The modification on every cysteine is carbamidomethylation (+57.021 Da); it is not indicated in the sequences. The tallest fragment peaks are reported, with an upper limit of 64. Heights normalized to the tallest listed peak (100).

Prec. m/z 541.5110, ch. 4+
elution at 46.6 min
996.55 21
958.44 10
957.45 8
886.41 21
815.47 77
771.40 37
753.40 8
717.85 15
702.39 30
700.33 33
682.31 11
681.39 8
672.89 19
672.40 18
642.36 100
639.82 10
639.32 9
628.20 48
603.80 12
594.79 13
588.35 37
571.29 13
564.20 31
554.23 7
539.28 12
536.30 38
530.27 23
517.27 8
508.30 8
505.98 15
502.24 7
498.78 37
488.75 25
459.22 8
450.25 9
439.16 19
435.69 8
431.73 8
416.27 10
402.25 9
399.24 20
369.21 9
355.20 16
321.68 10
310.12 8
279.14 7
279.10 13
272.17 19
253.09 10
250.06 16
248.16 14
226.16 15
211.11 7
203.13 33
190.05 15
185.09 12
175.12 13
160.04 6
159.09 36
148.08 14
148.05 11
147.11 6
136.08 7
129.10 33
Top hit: RIEHPTAGNTEAWEDTHAK
Reliability: 99%
Calculated mass: 2162.0141 Da; Protein: Neurofibromin (NF1, P21359); Protein positions: 765-783; Order not fixed by the main ion series: R1-E3, P5-G8, D15-T16, H17-A18
Interpreted peaks:
- y1, 147.11
- y3, 355.20
- y5, 571.29
- y6, 700.33
- y7, 886.41
- y8, 957.45
- b3, 399.24
- b4, 536.30
- b8++, 431.73
- b9++, 488.75
- b10++, 539.28
- b11++, 603.80
- b12++, 639.32
- y1-H2O, 129.10
- y6-H2O, 682.31
- b10-H2O++, 530.27
- b11-H2O++, 594.79
- a4, 508.30
- immonium W, 159.09
- b12++ 13C, 639.82

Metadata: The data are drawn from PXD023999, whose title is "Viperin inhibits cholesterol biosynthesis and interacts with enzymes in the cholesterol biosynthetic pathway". Species sampled: Homo sapiens. Protein digestion was performed with trypsin. MS2 spectra: HCD, acquired on Orbitrap Fusion.